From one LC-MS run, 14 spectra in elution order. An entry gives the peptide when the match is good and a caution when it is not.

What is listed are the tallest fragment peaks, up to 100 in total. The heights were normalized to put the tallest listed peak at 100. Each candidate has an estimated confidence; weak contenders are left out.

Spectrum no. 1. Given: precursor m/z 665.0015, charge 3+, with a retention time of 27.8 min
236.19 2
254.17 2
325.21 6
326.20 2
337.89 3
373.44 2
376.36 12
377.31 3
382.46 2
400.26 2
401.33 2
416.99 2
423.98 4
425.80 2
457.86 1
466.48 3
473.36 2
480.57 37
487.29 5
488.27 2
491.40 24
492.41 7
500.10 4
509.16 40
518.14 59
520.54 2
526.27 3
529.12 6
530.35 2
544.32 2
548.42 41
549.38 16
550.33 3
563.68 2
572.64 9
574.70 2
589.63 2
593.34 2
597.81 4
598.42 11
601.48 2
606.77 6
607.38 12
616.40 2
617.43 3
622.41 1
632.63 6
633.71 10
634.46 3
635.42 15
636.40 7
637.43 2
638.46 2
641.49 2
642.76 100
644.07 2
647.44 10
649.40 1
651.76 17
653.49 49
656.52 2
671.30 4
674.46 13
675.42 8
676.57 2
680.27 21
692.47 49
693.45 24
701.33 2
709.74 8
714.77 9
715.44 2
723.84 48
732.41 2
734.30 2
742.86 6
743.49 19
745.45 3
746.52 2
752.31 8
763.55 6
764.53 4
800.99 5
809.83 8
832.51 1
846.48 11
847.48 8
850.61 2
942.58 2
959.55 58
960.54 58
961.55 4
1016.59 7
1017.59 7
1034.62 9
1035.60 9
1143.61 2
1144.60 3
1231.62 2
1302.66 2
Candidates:
1) (+229.16)-ENGSDNLPSSAGSGDK(+229.16): secure
Modifications: a TMT 6/10/11-plex tag on the N-terminus and a TMT 6/10/11-plex tag on K16
Calculated monoisotopic mass: 1991.9802 Da
Peak labels: 376.36 y1 | 491.40 y2 | 548.42 y3 | 635.42 y4 | 692.47 y5 | 763.55 y6 | 1034.62 y9 | 518.14 y9^2 | 846.48 b6 | 959.55 b7 | 480.57 b7^2 | 1143.61 b9 | 572.64 b9^2 | 651.76 b11^2 | 674.46 y5-18 | 745.45 y6-18 | 1016.59 y9-18 | 377.31 y1+i | 492.41 y2+i | 549.38 y3+i | 636.40 y4+i | 693.45 y5+i | 746.52 y6-18+i | 847.48 b6+i

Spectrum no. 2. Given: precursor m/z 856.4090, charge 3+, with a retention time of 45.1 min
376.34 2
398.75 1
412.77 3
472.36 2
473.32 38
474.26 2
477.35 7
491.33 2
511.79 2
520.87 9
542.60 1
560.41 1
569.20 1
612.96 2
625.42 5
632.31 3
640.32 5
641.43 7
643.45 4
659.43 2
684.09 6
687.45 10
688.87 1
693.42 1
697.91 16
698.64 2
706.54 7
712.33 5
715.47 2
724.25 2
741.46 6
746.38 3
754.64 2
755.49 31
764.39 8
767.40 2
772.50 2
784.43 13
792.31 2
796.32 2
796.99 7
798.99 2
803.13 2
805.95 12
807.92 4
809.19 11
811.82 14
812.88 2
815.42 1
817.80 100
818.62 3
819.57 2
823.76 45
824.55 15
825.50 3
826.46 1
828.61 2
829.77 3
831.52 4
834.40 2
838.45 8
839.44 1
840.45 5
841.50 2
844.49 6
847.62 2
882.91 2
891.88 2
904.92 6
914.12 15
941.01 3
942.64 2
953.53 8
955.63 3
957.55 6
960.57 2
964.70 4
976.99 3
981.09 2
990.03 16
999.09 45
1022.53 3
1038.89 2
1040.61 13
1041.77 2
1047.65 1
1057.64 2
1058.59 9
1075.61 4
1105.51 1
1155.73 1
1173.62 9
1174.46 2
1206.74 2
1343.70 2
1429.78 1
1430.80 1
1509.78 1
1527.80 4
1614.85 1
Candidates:
1) (+229.16)-TC(+57.02)PVHESPSGIDTSETS(+79.97)PK(+229.16): probable
Modifications: a TMT 6/10/11-plex tag on the N-terminus, carbamidomethylation on C2, phosphorylation on S17 and a TMT 6/10/11-plex tag on K19
Calculated monoisotopic mass: 2566.2028 Da
Peak labels: 376.34 y1 | 473.32 y2 | 640.32 y3 | 741.46 y4 | 957.55 y6 | 1058.59 y7 | 1173.62 y8 | 1343.70 y10 | 1527.80 y12 | 764.39 y12^2 | 1614.85 y13 | 807.92 y13^2 | 941.01 y15^2 | 491.33 b2 | 687.45 b4 | 412.77 b5^2 | 953.53 b6 | 477.35 b6^2 | 1040.61 b7 | 520.87 b7^2 | 612.96 b9^2 | 641.43 b10^2 | 697.91 b11^2 | 755.49 b12^2 | 805.95 b13^2 | 914.12 b15^2 | 964.70 b16^2 | 643.45 y4-98 | 772.50 y5-98 | 960.57 y7-98 | 1075.61 y8-98 | 1429.78 y12-98 | 1022.53 b7-18 | 1206.74 b9-18 | 796.99 b13-18^2 | 840.45 b14-18^2 | 999.09 b17-98^2 | 659.43 a4 | 990.03 y17-98^2 or y16^2 | 823.76 parent-98^3 | 474.26 y2+i | 1041.77 b7+i | 1174.46 y8+i

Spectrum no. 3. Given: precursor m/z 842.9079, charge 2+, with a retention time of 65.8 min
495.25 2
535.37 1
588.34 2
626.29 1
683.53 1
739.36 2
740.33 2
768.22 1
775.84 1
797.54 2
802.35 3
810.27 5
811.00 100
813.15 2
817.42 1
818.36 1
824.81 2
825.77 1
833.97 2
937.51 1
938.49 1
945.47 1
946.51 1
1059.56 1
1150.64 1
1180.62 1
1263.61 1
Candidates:
1) (+229.16)-QM(+15.99)LEIC(+57.02)ESC(+57.02)IR isolated at M+1: favoured
Peak labels: no ion series assigned

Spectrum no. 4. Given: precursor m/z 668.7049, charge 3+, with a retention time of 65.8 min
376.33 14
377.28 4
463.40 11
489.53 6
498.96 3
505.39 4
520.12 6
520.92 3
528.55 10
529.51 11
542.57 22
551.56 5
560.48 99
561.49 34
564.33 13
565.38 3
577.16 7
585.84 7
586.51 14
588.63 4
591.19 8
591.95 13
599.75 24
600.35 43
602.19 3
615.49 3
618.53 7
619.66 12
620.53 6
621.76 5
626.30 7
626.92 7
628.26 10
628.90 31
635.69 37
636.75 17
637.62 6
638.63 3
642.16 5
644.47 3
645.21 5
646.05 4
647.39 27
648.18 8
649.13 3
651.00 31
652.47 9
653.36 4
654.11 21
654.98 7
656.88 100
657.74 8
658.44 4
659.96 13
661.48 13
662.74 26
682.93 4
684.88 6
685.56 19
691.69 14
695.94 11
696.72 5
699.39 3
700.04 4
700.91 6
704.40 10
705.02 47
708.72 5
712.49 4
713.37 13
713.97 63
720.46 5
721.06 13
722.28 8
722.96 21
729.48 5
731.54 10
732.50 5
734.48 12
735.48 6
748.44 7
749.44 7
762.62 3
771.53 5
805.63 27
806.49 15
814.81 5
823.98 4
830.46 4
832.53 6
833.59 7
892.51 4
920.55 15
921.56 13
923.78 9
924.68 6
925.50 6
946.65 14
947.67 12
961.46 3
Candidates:
1) (+229.16)-QFILTNHDGSTPSK(+229.16) isolated at M+1: secure
Modifications: a TMT 6/10/11-plex tag on the N-terminus and a TMT 6/10/11-plex tag on K14
Calculated monoisotopic mass: 2002.0889 Da
Peak labels: 376.33 y1 | 463.40 y2 | 560.48 y3 | 661.48 y4 | 748.44 y5 | 920.55 y7 | 529.51 y8^2 | 586.51 y9^2 | 505.39 b2 | 618.53 b3 | 731.54 b4 | 832.53 b5 | 946.65 b6 | 542.57 b7^2 | 805.63 y6 or b13-18^2 | 377.28 y1+i | 561.49 y3+i | 732.50 b4+i

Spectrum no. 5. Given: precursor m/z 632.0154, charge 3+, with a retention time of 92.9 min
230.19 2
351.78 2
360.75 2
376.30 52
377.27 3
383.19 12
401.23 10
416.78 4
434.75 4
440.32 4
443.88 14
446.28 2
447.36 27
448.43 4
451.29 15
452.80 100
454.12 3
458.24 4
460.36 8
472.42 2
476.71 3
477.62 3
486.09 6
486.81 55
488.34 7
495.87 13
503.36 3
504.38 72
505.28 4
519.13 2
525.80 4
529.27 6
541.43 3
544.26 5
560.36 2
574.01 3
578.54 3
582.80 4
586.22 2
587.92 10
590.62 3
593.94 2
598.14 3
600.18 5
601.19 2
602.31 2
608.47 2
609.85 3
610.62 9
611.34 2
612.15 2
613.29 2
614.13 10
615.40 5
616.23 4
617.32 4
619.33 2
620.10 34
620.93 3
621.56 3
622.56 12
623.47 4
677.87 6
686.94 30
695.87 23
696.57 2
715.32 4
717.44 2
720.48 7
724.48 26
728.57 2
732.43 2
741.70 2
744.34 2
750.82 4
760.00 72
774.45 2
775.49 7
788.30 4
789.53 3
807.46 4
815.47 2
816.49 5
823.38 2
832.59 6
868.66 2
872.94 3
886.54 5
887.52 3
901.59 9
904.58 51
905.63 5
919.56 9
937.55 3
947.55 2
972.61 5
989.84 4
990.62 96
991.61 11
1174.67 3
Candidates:
1) (+229.16)-PLTSFGSAPSSEGAK(+229.16): secure
Modifications: a TMT 6/10/11-plex tag on the N-terminus and a TMT 6/10/11-plex tag on K15
Calculated monoisotopic mass: 1893.0249 Da
Peak labels: 376.30 y1 | 447.36 y2 | 504.38 y3 | 720.48 y5 | 807.46 y6 | 904.58 y7 | 452.80 y7^2 | 488.34 y8^2 | 560.36 y10^2 | 440.32 b2 | 541.43 b3 | 775.49 b5 | 832.59 b6 | 919.56 b7 | 990.62 b8 | 495.87 b8^2 | 1174.67 b10 | 587.92 b10^2 | 695.87 b12^2 | 724.48 b13^2 | 760.00 b14^2 | 615.40 y4-18 | 443.88 y7-18^2 | 901.59 b7-18 | 451.29 b7-18^2 | 972.61 b8-18 | 486.81 b8-18^2 | 622.56 b11-18^2 | 686.94 b12-18^2 | 377.27 y1+i | 448.43 y2+i | 505.28 y3+i | 905.63 y7+i | 991.61 b8+i

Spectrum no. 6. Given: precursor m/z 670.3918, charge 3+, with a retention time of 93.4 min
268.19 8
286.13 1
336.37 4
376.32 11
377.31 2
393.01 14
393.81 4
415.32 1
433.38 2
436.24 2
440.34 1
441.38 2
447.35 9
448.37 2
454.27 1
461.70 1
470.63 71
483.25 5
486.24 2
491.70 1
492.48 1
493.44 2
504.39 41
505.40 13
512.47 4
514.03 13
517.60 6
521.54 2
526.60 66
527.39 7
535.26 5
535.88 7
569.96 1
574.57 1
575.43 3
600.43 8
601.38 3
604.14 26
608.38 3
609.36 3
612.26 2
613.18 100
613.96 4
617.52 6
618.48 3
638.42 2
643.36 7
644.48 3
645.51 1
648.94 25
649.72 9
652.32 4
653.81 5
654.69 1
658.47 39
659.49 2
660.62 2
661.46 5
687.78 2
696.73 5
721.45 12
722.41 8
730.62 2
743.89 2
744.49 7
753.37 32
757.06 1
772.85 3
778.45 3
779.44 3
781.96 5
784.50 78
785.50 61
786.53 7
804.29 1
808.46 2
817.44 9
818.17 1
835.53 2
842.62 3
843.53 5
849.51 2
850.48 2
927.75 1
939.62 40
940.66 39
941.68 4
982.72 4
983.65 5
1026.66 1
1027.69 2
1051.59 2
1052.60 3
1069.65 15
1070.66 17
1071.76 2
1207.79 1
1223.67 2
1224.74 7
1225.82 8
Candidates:
1) (+229.16)-GGAAGGALPTSPGPALGAK(+229.16) isolated at M+1: secure
Modifications: a TMT 6/10/11-plex tag on the N-terminus and a TMT 6/10/11-plex tag on K19
Calculated monoisotopic mass: 2007.1519 Da
Peak labels: 376.32 y1 | 447.35 y2 | 504.39 y3 | 617.52 y4 | 785.50 y6 | 842.62 y7 | 939.62 y8 | 470.63 y8^2 | 1026.66 y9 | 514.03 y9^2 | 1224.74 y11 | 613.18 y11^2 | 784.50 b8 | 982.72 b10 | 1069.65 b11 | 1223.67 b13 | 753.37 b16^2 | 817.44 b18^2 | 1051.59 b11-18 | 526.60 b11-18^2 | 377.31 y1+i | 448.37 y2+i | 505.40 y3+i | 618.48 y4+i | 786.53 y6+i

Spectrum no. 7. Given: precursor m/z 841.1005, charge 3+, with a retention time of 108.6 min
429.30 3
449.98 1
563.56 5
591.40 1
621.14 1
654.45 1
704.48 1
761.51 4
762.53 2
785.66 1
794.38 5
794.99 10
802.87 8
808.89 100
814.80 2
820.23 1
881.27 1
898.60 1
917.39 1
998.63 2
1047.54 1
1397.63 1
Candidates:
1) (+229.16)-AGAPGALS(+79.97)PSYDGGLHGLQSK(+229.16): probable
Modifications: a TMT 6/10/11-plex tag on the N-terminus, phosphorylation on S8 and a TMT 6/10/11-plex tag on K21
Calculated monoisotopic mass: 2520.2779 Da
Peak labels: 591.40 y3 | 704.48 y4 | 761.51 y5 | 898.60 y6 | 563.56 y9^2 | 794.38 y13^2 | 429.30 b3 | 654.45 b6 | 808.89 parent-98^3 | 762.53 y5+i

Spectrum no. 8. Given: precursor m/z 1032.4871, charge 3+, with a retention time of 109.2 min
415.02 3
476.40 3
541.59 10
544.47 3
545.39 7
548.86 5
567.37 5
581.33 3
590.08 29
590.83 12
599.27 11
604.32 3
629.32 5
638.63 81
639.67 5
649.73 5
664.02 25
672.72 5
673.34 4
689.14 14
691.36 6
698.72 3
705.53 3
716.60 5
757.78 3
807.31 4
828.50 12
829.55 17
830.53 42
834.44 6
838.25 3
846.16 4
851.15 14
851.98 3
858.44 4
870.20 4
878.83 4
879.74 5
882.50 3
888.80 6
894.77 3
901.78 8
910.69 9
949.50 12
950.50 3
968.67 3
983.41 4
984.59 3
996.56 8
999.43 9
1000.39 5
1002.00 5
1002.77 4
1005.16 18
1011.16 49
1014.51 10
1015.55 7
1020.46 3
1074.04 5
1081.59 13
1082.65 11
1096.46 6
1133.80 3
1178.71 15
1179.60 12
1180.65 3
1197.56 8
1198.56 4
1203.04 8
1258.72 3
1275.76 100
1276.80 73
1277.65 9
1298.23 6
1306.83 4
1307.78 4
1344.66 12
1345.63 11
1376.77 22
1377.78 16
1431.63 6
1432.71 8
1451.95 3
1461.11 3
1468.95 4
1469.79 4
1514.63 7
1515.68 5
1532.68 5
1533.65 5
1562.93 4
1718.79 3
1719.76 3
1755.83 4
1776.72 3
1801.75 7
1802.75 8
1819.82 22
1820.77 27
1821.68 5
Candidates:
1) (+229.16)-DTVC(+57.02)EDM(+15.99)TFSTWTPPPGVHSQTLSR isolated at M+1: secure
Modifications: a TMT 6/10/11-plex tag on the N-terminus, carbamidomethylation on C4 and oxidation on M7
Calculated monoisotopic mass: 3093.4375 Da
Peak labels: 476.40 y4 | 604.32 y5 | 691.36 y6 | 828.50 y7 | 1081.59 y10 | 541.59 y10^2 | 1178.71 y11 | 590.08 y11^2 | 638.63 y12^2 | 1376.77 y13 | 689.14 y13^2 | 1562.93 y14 | 545.39 b3 | 705.53 b4 | 834.44 b5 | 1096.46 b7 | 1197.56 b8 | 599.27 b8^2 | 1344.66 b9 | 1431.63 b10 | 1532.68 b11 | 1718.79 b12 | 1819.82 b13 | 910.69 b13^2 | 1258.72 y12-17 | 851.15 b12-18^2 or y22^3 | 949.50 b6 or y17^2 | 1275.76 y12 or y22^2 | 1179.60 y11+i | 1198.56 b8+i | 1345.63 b9+i | 1377.78 y13+i | 1533.65 b11+i | 1719.76 b12+i | 1820.77 b13+i

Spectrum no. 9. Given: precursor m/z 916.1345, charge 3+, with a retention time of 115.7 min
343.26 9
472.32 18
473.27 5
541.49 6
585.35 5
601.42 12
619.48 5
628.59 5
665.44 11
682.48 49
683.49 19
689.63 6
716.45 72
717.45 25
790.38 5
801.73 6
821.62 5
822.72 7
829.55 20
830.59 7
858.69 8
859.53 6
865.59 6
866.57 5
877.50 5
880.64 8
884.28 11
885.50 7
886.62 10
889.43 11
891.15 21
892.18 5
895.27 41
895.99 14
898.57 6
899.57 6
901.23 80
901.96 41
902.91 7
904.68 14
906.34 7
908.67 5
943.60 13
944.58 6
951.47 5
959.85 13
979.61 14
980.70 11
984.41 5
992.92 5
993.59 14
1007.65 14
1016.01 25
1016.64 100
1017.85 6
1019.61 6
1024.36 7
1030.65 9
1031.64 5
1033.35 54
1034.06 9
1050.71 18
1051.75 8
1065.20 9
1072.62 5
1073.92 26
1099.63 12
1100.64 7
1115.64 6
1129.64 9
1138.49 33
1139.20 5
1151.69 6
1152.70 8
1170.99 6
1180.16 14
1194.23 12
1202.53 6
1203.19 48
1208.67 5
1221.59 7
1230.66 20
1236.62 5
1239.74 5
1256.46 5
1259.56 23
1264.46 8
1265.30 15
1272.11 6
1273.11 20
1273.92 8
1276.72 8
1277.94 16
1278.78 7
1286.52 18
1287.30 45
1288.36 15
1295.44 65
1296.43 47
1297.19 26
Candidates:
1) (+229.16)-LEEDINSS(+27.99)MTNSTAASRPPVTLR: outside chance
2) (+229.16)-LEEDINSSMT(+27.99)NSTAASRPPVTLR: outside chance
3) (+229.16)-LEEDINSSMTNS(+27.99)TAASRPPVTLR: outside chance
4) (+229.16)-LEEDINS(+27.99)SMTNSTAASRPPVTLR: outside chance
Peak labels under the best match: 682.48 y6 | 628.59 y12^2 | 959.85 y18^2 | 1016.01 y19^2 | 1073.92 y20^2 | 1138.49 y21^2 | 343.26 b1 | 472.32 b2 | 601.42 b3 | 716.45 b4 | 829.55 b5 | 943.60 b6 | 1030.65 b7 | 1276.72 b9 | 1033.35 b17^2 | 665.44 y6-17 | 979.61 y9-17 | 1050.71 y10-17 | 1259.56 b9-17 | 1277.94 b22-18^2 | 473.27 b2+i | 683.49 y6+i | 717.45 b4+i | 830.59 b5+i | 944.58 b6+i | 980.70 y9-17+i | 1031.64 b7+i | 1051.75 y10-17+i

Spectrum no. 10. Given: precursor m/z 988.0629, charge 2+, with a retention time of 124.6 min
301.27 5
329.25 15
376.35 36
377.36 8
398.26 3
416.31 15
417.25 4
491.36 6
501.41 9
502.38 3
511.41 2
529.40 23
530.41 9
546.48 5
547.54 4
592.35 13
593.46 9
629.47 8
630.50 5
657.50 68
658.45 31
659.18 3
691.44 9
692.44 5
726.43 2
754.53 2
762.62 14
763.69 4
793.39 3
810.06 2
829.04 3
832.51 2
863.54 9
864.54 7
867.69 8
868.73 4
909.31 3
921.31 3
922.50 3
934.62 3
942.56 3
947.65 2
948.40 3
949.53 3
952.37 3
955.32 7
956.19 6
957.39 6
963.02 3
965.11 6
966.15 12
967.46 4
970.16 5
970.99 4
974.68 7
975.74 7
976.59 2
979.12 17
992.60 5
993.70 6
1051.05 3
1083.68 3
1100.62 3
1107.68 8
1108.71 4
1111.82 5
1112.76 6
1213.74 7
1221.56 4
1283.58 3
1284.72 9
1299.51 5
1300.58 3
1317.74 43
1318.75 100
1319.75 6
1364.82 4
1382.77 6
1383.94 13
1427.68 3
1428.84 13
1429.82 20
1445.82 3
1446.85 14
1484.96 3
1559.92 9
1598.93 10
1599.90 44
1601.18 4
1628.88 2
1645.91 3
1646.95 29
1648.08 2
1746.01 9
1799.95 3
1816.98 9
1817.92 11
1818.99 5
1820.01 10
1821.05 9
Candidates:
1) (+229.16)-VSIQPLDETAVTDK(+229.16) isolated at M+1: probable
Modifications: a TMT 6/10/11-plex tag on the N-terminus and a TMT 6/10/11-plex tag on K14
Calculated monoisotopic mass: 1973.1087 Da
Peak labels: 376.35 y1 | 491.36 y2 | 592.35 y3 | 691.44 y4 | 762.62 y5 | 863.54 y6 | 992.60 y7 | 1107.68 y8 | 1317.74 y10 | 1445.82 y11 | 1645.91 y13 | 329.25 b1 | 416.31 b2 | 529.40 b3 | 657.50 b4 | 754.53 b5 | 867.69 b6 | 1382.77 b11 | 1598.93 b13 | 1428.84 y11-17 | 1628.88 y13-17 | 398.26 b2-18 | 511.41 b3-18 | 1364.82 b11-18 | 301.27 a1 | 501.41 a3 | 629.47 a4 | 726.43 a5 | 1083.68 a8 | 377.36 y1+i | 417.25 b2+i | 530.41 b3+i | 658.45 b4+i | 763.69 y5+i | 864.54 y6+i | 868.73 b6+i | 1108.71 y8+i

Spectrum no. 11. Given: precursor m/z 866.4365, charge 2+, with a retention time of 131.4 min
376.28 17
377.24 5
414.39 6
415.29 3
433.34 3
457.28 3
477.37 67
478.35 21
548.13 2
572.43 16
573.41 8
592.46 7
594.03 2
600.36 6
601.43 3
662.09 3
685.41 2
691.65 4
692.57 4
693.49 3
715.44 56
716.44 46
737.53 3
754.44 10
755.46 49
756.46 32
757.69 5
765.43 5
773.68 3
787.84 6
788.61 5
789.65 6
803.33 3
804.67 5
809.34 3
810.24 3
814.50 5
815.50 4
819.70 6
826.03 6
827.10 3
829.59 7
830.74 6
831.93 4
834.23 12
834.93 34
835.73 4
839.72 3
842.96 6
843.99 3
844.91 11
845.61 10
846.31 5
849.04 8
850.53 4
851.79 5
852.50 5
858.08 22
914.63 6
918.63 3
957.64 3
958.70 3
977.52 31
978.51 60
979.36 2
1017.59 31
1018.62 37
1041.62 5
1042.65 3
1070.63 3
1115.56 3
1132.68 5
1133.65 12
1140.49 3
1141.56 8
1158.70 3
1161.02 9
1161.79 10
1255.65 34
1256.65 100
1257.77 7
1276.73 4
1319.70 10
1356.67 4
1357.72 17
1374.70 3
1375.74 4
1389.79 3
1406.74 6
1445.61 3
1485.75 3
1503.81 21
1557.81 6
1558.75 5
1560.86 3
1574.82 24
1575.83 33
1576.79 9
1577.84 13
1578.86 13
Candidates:
1) (+229.16)-PSWDFDYDTK(+229.16): secure
Modifications: a TMT 6/10/11-plex tag on the N-terminus and a TMT 6/10/11-plex tag on K10
Calculated monoisotopic mass: 1730.8557 Da
Peak labels: 376.28 y1 | 477.37 y2 | 592.46 y3 | 755.46 y4 | 1017.59 y6 | 1132.68 y7 | 414.39 b2 | 600.36 b3 | 715.44 b4 | 977.52 b6 | 1140.49 b7 | 1255.65 b8 | 1356.67 b9 | 737.53 y4-18 | 852.50 y5-18 | 1115.56 y7-17 | 572.43 a3 | 377.24 y1+i | 478.35 y2+i | 601.43 b3+i

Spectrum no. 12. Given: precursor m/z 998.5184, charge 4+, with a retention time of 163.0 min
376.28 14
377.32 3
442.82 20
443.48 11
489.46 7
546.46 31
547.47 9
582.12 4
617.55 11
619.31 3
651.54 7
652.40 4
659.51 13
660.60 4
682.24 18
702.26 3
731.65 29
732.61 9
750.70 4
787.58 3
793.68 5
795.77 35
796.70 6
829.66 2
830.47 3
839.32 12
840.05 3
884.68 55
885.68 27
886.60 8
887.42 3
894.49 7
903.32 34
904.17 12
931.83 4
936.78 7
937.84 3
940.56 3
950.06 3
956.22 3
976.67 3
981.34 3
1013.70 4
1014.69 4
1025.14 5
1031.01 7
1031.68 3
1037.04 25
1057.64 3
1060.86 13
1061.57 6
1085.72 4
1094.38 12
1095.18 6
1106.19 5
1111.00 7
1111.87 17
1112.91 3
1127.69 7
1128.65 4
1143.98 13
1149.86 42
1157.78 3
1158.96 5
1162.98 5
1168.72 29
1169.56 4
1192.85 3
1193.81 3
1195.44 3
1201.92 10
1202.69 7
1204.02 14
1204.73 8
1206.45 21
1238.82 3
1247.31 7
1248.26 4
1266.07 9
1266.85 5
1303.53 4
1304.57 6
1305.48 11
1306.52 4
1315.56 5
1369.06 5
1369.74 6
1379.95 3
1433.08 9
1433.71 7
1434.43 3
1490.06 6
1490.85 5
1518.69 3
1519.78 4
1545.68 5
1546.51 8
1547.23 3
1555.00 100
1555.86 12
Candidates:
1) K(+229.16)PPVPLDWAEVQSQGEETNASDQQNEPQLGLK(+229.16): favoured
2) (+229.16)-KPPVPLDWAEVQSQGEETNASDQQNEPQLGLK(+229.16): outside chance
Peak labels under the best match: 376.28 y1 | 489.46 y2 | 546.46 y3 | 659.51 y4 | 787.58 y5 | 884.68 y6 | 442.82 y6^2 | 1013.70 y7 | 1127.69 y8 | 1094.38 y18^2 | 1201.92 y20^2 | 1266.07 y21^2 | 1379.95 y23^2 | 651.54 b4 | 976.67 b7 | 617.55 b9^2 | 682.24 b10^2 | 795.77 b12^2 | 839.32 b13^2 | 903.32 b14^2 | 1060.86 b17^2 | 1204.02 b20^2 | 1247.31 b21^2 | 1433.08 b24^2 | 731.65 b11^2 or b5-17 | 377.32 y1+i | 547.47 y3+i | 660.60 y4+i | 885.68 y6+i | 1128.65 y8+i

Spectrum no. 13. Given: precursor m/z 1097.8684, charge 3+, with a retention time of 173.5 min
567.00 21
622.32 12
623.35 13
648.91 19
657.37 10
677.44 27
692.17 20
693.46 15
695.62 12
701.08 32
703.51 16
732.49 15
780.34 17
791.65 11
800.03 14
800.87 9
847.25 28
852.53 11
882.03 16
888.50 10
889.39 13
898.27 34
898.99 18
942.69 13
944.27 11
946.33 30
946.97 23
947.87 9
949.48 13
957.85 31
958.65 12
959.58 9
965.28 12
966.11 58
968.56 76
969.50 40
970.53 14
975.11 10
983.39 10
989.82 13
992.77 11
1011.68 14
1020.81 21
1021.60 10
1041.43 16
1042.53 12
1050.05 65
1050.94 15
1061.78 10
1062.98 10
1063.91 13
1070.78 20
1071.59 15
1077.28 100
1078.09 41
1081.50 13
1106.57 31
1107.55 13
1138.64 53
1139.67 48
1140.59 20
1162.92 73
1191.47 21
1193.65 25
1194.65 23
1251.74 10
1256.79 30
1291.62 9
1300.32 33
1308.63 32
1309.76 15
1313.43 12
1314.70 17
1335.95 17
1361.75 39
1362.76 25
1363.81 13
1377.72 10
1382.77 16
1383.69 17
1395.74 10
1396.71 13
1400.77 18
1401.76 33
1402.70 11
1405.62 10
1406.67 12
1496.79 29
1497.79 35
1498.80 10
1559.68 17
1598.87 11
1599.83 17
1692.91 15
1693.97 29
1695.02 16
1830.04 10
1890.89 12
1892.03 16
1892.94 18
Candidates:
1) (+229.16)-M(+15.99)HYPGAFTYSPTPVTSGIGIGMSAMGSATR isolated at M+1: secure
Modifications: a TMT 6/10/11-plex tag on the N-terminus and oxidation on M1
Calculated monoisotopic mass: 3289.5773 Da
Peak labels: 622.32 y6 | 693.46 y7 | 780.34 y8 | 968.56 y10 | 1081.50 y11 | 1138.64 y12 | 1251.74 y13 | 1308.63 y14 | 1395.74 y15 | 1496.79 y16 | 1692.91 y18 | 847.25 y18^2 | 946.33 y20^2 | 989.82 y21^2 | 677.44 b3 | 657.37 b9^2 | 701.08 b10^2 | 1497.79 b11 | 1598.87 b12 | 800.03 b12^2 | 898.27 b14^2 | 1020.81 b17^2 | 1077.28 b18^2 | 1011.68 b17-18^2 | 1400.77 b10 or b25^2 | 969.50 y10+i | 1139.67 y12+i | 1309.76 y14+i | 1498.80 b11+i

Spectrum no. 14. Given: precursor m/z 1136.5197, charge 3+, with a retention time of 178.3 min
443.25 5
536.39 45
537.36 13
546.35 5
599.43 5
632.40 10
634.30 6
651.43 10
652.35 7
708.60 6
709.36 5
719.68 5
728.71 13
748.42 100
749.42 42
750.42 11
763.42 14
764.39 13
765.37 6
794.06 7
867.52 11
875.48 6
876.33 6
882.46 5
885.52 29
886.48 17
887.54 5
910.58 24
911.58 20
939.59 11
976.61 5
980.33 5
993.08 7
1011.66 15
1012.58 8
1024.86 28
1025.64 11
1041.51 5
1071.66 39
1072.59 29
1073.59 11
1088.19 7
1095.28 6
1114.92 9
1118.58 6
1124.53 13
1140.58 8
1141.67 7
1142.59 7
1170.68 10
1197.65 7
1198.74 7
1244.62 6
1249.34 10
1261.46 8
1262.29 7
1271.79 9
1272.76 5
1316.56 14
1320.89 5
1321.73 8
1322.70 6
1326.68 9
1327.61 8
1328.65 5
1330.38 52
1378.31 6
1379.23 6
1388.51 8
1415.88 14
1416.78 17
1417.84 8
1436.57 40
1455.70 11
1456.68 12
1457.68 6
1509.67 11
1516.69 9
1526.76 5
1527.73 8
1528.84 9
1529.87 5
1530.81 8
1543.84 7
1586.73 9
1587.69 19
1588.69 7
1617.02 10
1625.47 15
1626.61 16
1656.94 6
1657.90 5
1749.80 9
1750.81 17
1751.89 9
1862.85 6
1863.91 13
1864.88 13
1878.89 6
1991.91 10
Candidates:
1) (+229.16)-C(+57.02)N(+0.98)QMFTEGEEMYLQGSTVWHPDC(+57.02)K(+229.16) isolated at M+1: uncertain
2) (+229.16)-C(+57.02)NQMFTEGEEMYLQ(+0.98)GSTVWHPDC(+57.02)K(+229.16) isolated at M+1: outside chance
3) (+229.16)-C(+57.02)NQ(+0.98)MFTEGEEMYLQGSTVWHPDC(+57.02)K(+229.16) isolated at M+1: outside chance
Peak labels under the best match: 536.39 y2 | 651.43 y3 | 748.42 y4 | 885.52 y5 | 443.25 y5^2 | 1071.66 y6 | 1170.68 y7 | 1271.79 y8 | 1415.88 y10 | 708.60 y10^2 | 1543.84 y11 | 1656.94 y12 | 910.58 y13^2 | 1509.67 y23^2 | 1456.68 b10 | 1587.69 b11 | 1750.81 b12 | 1863.91 b13 | 1991.91 b14 | 1330.38 b20^2 | 1436.57 b22^2 | 634.30 y3-17 | 867.52 y5-18 | 1526.76 y11-17 | 1124.53 b7-17 | 537.36 y2+i | 749.42 y4+i | 886.48 y5+i | 1072.59 y6+i | 1272.76 y8+i | 1457.68 b10+i | 1588.69 b11+i | 1657.90 y12+i | 1751.89 b12+i | 1864.88 b13+i

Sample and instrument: Sampled organism(s): Homo sapiens. Recorded for this sample: run type: fraction series; strain: Jurkat; material: cells; health: T-cell acute lymphoblastic leukemia cell line; time: 4 hours; tmt channels: vehicle (DMSO) x3, ALV1 1 µM, ALV2 1 µM; fraction: 14. Digested with trypsin. The measurements used Orbitrap Fusion Lumos as the mass spectrometer and CID for fragmentation. Fragment m/z values are accurate only to about 0.5.